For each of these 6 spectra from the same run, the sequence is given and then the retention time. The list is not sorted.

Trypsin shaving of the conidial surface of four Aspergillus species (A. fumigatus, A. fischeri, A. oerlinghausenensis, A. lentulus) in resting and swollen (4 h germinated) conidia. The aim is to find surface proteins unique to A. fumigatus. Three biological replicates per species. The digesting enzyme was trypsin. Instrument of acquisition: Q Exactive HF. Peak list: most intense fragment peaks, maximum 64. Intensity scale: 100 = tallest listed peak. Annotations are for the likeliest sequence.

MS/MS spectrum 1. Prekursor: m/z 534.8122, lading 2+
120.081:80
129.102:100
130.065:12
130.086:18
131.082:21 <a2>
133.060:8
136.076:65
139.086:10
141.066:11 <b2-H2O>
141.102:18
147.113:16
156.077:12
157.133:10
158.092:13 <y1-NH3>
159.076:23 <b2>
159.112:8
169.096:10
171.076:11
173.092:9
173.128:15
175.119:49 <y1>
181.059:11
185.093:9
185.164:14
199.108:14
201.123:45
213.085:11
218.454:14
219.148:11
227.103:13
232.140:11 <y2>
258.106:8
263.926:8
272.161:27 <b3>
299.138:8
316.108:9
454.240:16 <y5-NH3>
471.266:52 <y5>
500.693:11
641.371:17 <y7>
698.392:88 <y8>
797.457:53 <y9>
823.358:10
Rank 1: SAIVGGLPAAGR
Estimated confidence: 99%
RT: 42.2 min

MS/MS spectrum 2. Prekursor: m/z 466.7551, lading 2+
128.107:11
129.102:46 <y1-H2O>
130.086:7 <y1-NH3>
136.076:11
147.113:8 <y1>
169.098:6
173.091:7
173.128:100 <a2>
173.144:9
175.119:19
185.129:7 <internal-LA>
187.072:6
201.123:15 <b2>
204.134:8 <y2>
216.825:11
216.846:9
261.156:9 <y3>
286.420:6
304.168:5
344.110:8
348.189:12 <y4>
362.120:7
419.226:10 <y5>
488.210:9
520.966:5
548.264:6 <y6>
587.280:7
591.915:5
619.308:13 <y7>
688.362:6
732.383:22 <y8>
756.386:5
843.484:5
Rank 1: TVLAEASGGK
Estimated confidence: 99%
RT: 26.1 min

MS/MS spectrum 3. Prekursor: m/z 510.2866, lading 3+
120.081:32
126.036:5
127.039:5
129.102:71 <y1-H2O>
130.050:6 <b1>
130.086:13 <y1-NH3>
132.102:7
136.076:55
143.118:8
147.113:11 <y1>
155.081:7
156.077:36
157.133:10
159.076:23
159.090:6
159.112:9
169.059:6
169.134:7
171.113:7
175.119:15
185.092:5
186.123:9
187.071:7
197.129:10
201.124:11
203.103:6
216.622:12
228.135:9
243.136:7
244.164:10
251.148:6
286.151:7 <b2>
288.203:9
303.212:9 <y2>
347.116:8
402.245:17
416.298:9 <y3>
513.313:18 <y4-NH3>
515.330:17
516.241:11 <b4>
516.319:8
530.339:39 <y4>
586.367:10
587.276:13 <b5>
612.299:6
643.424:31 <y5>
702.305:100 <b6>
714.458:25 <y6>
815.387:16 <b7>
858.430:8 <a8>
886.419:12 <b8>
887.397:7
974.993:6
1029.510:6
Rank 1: [+42.0106]-SRTEADLAINIRK
Estimated confidence: 99%
RT: 43.6 min

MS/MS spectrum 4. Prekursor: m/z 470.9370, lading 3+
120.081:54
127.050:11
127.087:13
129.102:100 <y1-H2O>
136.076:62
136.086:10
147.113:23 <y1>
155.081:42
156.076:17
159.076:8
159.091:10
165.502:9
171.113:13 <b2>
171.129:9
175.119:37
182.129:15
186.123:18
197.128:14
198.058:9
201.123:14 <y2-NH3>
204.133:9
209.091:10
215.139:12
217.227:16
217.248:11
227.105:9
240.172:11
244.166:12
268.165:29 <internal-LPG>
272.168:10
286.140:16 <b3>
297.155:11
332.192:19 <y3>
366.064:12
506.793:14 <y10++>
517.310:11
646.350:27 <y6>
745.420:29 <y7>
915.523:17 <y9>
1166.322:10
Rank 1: IGDLPGIVGKENAK
Estimated confidence: 99%
RT: 44.2 min

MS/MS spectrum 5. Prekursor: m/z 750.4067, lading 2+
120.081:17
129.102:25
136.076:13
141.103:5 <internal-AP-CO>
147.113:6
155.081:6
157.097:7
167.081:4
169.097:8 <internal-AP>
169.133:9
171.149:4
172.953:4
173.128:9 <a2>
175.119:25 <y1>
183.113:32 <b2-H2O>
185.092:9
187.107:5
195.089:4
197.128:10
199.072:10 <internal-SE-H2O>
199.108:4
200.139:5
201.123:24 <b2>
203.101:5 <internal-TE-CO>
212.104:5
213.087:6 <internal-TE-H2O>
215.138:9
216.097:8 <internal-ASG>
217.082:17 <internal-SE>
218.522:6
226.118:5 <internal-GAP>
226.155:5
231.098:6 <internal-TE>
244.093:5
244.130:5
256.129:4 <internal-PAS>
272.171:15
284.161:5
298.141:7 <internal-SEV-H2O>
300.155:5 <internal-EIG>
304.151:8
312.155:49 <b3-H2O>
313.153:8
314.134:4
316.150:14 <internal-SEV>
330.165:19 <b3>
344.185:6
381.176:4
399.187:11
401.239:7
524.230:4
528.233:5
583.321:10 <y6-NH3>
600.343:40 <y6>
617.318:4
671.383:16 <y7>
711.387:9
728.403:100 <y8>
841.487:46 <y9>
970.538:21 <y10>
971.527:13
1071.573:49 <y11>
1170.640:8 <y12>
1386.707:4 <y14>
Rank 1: ISEVTEIGAPASGLR
Estimated confidence: 99%
RT: 46.4 min

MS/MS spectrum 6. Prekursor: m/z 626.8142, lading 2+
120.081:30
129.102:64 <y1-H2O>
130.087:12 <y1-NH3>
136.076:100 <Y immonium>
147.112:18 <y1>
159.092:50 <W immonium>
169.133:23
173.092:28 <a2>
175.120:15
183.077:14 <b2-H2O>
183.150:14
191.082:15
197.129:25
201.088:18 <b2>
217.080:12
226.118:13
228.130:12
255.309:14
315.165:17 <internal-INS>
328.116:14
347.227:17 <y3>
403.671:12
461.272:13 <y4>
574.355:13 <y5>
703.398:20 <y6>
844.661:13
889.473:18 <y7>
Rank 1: EAYWEINSIK
Estimated confidence: 99%
RT: 50.4 min